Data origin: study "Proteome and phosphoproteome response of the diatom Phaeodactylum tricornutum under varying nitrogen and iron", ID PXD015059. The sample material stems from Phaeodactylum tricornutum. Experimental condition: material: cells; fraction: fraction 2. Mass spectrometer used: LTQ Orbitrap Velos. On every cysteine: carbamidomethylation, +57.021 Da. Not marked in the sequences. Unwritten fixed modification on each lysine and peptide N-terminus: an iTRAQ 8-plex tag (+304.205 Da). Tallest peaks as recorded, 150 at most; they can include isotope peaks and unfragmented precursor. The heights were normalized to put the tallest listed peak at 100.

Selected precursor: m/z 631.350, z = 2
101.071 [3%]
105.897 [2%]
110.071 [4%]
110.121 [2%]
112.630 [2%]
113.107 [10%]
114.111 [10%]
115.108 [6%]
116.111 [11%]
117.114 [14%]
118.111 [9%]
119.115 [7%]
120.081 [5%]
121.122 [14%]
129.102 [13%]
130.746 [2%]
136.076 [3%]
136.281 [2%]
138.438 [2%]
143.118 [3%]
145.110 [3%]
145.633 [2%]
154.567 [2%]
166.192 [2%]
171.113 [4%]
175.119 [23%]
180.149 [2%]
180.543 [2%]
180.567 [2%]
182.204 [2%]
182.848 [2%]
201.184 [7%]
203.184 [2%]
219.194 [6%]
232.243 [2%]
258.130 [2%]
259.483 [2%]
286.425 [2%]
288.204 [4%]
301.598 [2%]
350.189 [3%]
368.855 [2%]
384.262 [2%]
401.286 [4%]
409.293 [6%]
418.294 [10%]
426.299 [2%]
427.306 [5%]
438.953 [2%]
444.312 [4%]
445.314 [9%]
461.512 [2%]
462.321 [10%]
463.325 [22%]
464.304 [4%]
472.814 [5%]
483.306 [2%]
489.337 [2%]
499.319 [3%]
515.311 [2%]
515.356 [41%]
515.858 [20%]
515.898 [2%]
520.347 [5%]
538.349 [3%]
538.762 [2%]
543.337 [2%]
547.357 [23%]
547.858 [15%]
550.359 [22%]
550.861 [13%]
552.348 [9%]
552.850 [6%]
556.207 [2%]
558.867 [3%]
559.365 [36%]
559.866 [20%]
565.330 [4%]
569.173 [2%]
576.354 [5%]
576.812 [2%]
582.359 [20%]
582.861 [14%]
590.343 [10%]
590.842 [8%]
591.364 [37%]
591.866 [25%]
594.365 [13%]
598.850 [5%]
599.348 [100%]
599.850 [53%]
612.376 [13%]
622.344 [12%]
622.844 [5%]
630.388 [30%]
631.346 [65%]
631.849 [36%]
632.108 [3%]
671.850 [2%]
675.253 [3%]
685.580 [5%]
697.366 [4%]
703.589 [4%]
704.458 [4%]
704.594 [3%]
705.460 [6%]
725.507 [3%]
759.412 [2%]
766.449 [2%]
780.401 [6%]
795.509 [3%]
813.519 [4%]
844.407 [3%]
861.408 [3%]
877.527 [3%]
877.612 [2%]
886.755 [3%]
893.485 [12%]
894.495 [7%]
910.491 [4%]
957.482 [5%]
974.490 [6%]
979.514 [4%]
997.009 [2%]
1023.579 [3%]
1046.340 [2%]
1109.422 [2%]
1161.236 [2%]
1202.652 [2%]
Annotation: no assignments
Best match: none found
Observed mass: 1260.685 Da